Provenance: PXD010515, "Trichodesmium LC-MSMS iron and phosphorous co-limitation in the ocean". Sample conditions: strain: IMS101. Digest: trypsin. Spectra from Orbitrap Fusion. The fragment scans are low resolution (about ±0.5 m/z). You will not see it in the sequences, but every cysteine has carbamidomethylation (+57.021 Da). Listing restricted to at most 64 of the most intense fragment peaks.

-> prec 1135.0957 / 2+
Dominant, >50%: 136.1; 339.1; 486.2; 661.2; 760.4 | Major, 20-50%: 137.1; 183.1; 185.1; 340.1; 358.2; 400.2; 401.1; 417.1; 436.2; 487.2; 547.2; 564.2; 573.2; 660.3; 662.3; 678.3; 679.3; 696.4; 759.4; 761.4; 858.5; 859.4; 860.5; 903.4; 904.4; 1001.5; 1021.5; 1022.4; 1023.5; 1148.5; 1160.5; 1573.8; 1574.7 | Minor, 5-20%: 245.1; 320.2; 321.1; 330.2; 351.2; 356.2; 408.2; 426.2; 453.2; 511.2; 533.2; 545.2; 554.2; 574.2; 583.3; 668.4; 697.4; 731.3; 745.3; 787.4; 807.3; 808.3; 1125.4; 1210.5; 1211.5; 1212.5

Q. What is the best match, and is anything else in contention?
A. FPIQPIPGVGDFPTTENALQK
Confidence: secure
Also possible: none in contention

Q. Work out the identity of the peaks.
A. b2 = 245.1 | a3 = 330.2 | b3 = 358.2 | b4 = 486.2 | b4 M+1 = 487.2 | y5 = 573.2 | b5 = 583.3 | y12²⁺ = 661.2 | a6 = 668.4 | b6-H2O = 678.3 | b6 = 696.4 | y15²⁺ = 787.4 | y8 = 904.4 | y9 = 1001.5 | y10 = 1148.5 | y15 = 1573.8

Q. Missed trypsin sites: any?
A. No, none.

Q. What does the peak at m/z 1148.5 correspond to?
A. At m/z 1148.5: y10, corresponding to the last 10 residues (FPTTENALQK), charge 1+.

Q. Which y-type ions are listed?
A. y5, y8, y9, y10, y12 and y15.

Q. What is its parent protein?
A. Cell surface protein (Tery_1874, Q114E4), residues 195 to 215.